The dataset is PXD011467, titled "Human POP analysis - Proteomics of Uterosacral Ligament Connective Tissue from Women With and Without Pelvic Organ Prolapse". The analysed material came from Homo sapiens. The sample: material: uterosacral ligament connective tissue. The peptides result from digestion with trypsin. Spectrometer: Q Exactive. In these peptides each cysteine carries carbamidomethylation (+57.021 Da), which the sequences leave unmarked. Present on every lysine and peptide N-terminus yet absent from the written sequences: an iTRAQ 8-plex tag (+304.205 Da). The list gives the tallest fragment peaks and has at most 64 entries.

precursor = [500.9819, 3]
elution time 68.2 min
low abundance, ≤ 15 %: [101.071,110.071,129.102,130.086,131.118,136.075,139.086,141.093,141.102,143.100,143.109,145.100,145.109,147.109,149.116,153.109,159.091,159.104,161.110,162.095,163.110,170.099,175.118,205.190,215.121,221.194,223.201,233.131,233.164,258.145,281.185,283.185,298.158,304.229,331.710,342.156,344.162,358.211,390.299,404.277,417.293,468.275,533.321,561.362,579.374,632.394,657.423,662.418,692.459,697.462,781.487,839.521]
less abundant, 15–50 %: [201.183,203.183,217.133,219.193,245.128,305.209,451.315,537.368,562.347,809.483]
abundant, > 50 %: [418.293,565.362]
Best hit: LFPFLQK 0.50; else LFPFIQK 0.50
I/L variants: identical fragment masses.
Measured neutral mass: 1499.924 Da
Ions assigned for the first candidate: [(101.071, "immonium Q"), (217.133, "internal-FP-CO"), (245.128, "internal-FP"), (305.209, "intact tag"), (358.211, "internal-PFL"), (390.299, "a1"), (418.293, "b1"), (451.315, "y1"), (537.368, "a2"), (561.362, "y2-H2O"), (562.347, "y2-NH3"), (565.362, "b2"), (579.374, "y2"), (662.418, "b3"), (692.459, "y3"), (781.487, "a4"), (809.483, "b4"), (839.521, "y4")]